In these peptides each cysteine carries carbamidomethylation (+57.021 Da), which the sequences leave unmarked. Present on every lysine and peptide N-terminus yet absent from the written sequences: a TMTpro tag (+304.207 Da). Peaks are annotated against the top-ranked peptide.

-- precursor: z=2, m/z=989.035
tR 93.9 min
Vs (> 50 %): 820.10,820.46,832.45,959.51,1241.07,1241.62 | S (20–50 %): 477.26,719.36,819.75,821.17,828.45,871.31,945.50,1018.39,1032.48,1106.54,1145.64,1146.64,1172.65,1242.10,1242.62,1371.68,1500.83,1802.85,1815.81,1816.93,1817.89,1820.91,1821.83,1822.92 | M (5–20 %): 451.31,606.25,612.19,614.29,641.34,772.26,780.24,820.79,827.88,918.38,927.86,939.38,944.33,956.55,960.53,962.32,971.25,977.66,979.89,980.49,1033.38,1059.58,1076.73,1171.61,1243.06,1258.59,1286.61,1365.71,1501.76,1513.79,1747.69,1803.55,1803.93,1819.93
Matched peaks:
ion	m/z
y8	918.38
y9	1032.48
y10	1145.64
y11	1258.59
y12	1371.68
y13	1500.83
b2	477.26
b3	606.25
b4	719.36
b5	832.45
b6	945.50
b7	1059.58
b8	1172.65
b9	1286.61
b11	1513.79
b14	1802.85
y11-NH3	1241.62
precursor-H2O(2+)	979.89
y9 M+1	1033.38
y10 M+1	1146.64
y13 M+1	1501.76
Potential peptides:
  GDELILNLNNISSDR (prob. 99%)
Modified residues: only the fixed ones
Chemical formula: C77[13C]7H142N22[15N]2O30
Monoisotopic mass: 1976.0499 Da
Matched intensity: 35%
Observed mass: 1976.055 Da
Residues the ladder does not order: G1-D2, N10-I11, S12-D14

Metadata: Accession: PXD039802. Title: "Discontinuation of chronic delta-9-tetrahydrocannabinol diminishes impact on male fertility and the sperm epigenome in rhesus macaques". The sample comes from Macaca mulatta. Recorded for this sample: run type: fraction series; material: seminal fluid; mixed conditions: pre-THC, moderate THC, heavy THC and post-discontinuation samples plus pooled reference. enzyme=trypsin. Source instrument: Orbitrap Fusion. MS2 resolution: low (0.5 m/z tolerance).